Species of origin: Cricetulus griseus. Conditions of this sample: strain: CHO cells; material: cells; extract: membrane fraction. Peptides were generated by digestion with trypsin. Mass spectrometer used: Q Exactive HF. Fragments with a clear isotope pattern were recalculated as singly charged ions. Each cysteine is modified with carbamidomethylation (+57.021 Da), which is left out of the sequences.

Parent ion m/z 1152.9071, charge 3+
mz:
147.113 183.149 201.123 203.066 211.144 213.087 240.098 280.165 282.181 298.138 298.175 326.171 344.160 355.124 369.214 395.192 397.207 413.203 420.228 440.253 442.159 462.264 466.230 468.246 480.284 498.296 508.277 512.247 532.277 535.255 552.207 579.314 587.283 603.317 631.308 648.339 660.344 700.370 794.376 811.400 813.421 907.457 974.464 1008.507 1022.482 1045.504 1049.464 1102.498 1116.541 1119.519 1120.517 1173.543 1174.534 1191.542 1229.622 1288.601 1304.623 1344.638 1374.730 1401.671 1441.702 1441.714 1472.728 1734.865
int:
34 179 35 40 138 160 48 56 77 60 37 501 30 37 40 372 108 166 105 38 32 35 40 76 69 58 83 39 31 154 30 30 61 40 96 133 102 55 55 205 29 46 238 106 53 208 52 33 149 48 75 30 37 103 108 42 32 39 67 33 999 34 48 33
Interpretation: LSVPTYGLQCTQAAPLDSIPDLAAYYIDCIK [90%]
Modifications: only the fixed ones; Formula: C155H242N36O49S2; Calculated mass: 3455.6993 Da; Precursor mass error: +0.1 ppm; Share of listed intensity explained: 70%; Cleavages seen: 13 of 30; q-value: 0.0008; Protein: Fatty acid synthase (Fasn, G3GXD7)
Assignments:
147.113: y1
183.149: internal PL-CO
201.123: b2
203.066: internal DS
211.144: internal PL
213.087: internal PD
280.165: internal VPT-H2O
282.181: b3-H2O
298.175: internal VPT
326.171: internal PLD
397.207: internal APLD
413.203: internal PLDS
420.228: y3
468.246: internal PDLAA
480.284: b5-H2O
498.296: b5
532.277: internal PTYGL
535.255: y4
631.308: y5-NH3
648.339: y5
700.370: b7-H2O
794.376: y6-NH3
811.400: y6
974.464: y7
1045.504: y8
1116.541: y9
1229.622: y10
1304.623: y23-H2O^2
1344.638: y11
1401.671: b13-H2O
1441.702: y12
1472.728: b14-H2O